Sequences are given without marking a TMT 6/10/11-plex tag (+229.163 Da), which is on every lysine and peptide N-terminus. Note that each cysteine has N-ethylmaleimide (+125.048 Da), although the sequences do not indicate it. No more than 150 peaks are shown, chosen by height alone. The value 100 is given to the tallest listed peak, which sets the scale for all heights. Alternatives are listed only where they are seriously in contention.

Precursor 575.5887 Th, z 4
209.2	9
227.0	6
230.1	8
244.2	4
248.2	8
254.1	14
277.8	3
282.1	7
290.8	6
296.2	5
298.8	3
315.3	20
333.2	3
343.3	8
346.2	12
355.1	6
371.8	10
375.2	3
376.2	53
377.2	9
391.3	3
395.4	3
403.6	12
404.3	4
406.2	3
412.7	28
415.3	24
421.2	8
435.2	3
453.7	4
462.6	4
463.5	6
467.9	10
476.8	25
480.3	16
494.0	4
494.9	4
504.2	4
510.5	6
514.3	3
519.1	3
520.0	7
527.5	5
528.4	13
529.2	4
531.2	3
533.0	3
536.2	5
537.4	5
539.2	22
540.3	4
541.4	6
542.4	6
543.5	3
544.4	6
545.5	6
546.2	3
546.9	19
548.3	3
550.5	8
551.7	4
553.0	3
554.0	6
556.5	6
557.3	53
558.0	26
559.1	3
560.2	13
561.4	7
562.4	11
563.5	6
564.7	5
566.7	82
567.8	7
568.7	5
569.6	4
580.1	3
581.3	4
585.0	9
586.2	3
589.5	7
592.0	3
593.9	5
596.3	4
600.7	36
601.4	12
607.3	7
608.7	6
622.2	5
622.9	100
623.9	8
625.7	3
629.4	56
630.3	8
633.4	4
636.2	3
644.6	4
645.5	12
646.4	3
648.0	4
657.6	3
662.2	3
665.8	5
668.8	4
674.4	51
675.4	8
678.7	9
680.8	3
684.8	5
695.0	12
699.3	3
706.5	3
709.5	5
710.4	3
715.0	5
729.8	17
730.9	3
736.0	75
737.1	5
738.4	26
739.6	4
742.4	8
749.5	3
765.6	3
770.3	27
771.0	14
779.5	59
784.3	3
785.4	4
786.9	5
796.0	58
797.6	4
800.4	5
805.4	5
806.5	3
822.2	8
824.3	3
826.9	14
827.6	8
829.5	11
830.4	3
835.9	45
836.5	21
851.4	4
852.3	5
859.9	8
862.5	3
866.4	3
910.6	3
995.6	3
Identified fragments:
- 254.1: y2-H2O
- 315.3: y3++ or b3++
- 371.8: y8+++ or y4++
- 415.3: y5++
- 557.3: y8++
- 600.7: y9++
- 601.4: a3
- 629.4: y3
- 630.3: y3 isotope
- 736.0: b12++
- 742.4: y4
- 770.3: b5-NH3 or b13-H2O++
- 779.5: b13++
- 829.5: y5
- 830.4: y5 isotope
- 835.9: b14++ or y14++
Peptide: NCGSALISSLAVSLKPR - 0.45
Observed mass: 2298.326 Da

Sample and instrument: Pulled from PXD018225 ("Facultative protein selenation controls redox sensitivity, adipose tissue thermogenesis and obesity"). This one is from Mus musculus. Cleavage enzyme: trypsin. Note that the data were acquired on LTQ Orbitrap Velos with CID fragmentation. Fragment masses are of low resolution, good to about 0.5 m/z.